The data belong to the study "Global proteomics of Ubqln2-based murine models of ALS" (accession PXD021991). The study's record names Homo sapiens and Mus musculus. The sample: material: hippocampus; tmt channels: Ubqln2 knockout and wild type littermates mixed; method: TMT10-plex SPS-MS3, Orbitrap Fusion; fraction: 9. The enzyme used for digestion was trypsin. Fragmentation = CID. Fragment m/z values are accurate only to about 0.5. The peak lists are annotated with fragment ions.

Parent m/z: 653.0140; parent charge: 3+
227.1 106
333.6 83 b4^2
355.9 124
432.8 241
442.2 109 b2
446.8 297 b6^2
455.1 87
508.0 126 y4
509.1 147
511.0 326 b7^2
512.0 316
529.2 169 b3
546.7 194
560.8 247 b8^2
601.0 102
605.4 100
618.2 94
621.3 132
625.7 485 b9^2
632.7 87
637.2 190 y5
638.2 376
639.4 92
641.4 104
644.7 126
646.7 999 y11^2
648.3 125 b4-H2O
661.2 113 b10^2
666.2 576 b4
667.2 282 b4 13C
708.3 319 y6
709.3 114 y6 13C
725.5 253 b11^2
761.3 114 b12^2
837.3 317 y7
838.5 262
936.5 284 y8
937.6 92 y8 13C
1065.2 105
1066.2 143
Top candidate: [TMT6plex]-VLSHPEEVEAEAVYR
Estimated confidence: very strong
PTMs: a TMT 6/10/11-plex tag on the N-terminus; Calculated monoisotopic mass: 1956.0155 Da; Mass error: +2.4 ppm; Bonds covered: 10 of 14; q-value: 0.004; Termini: one end was not made by the enzyme; Stretches of unproven order: V1-L2, P5-E6, V13-R15